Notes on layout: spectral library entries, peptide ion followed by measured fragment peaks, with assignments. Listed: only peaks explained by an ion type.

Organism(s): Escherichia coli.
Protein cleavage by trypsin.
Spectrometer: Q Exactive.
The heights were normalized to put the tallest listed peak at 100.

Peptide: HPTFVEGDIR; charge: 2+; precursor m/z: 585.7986
84.045 = 5 imm. E-H2O
86.097 = 23 imm. L/I
102.055 = 2 imm. E
110.072 = 100 imm. H
120.081 = 20 imm. F
158.093 = 4 y1-NH3
171.112 = 10 PT-CO internal
175.119 = 16 y1
181.097 = 5 PT-H2O internal
199.107 = 6 PT internal
221.127 = 2 TF-CO internal
235.119 = 97 b2
249.124 = 7 TF internal
271.177 = 2 y2-NH3
288.203 = 79 y2
328.166 = 2 PTF-H2O internal
346.174 = 2 PTF internal
376.183 = 6 FVE internal
460.252 = 1 y4
589.295 = 2 y5
688.358 = 2 y6
835.428 = 12 y7
865.382 = 6 b8-H2O
918.460 = 11 y8-H2O
936.474 = 10 y8
1033.530 = 14 y9
Reliability: high

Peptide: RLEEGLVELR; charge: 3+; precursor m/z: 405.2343
84.045 = 14 imm. E-H2O
86.097 = 100 imm. L/I
102.055 = 16 imm. E
112.087 = 3 imm. R-NH3
158.092 = 8 y1-NH3
175.119 = 24 y1
201.123 = 3 VE-CO internal
229.118 = 6 VE internal
270.191 = 6 b2
271.177 = 2 y2-NH3
288.203 = 37 y2
382.210 = 2 b3-NH3
399.236 = 15 b3
417.245 = 41 y3
500.283 = 2 a4
516.313 = 36 y4
528.278 = 11 b4
557.305 = 3 a5
567.290 = 2 b5-H2O
585.298 = 53 b5
629.400 = 2 y5
670.388 = 16 a6
686.422 = 2 y6
698.384 = 16 b6
Reliability: high

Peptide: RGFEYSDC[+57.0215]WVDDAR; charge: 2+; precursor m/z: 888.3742
157.108 = 5 y1-H2O
158.092 = 4 y1-NH3
159.092 = 5 imm. W
175.119 = 14 y1
197.103 = 1 b2-NH3
229.131 = 4 y2-NH3
246.156 = 100 y2
344.156 = 1 y3-NH3
361.182 = 23 y3
459.182 = 3 y4-NH3
462.244 = 1 a4
473.212 = 1 b4-NH3
476.208 = 1 y4
490.240 = 6 b4
653.303 = 1 b5
761.361 = 2 y6
838.337 = 3 b7-NH3
855.362 = 22 b7
879.370 = 1 p-H2O^2
879.859 = 5 p-NH3^2
921.386 = 15 y7
1015.394 = 3 b8
1123.437 = 2 y9
1201.473 = 3 b9
1286.513 = 4 y10
1300.533 = 2 b10
1415.563 = 15 b11
1513.563 = 4 b12-NH3
1530.593 = 34 b12
1619.643 = 4 y13
Reliability: high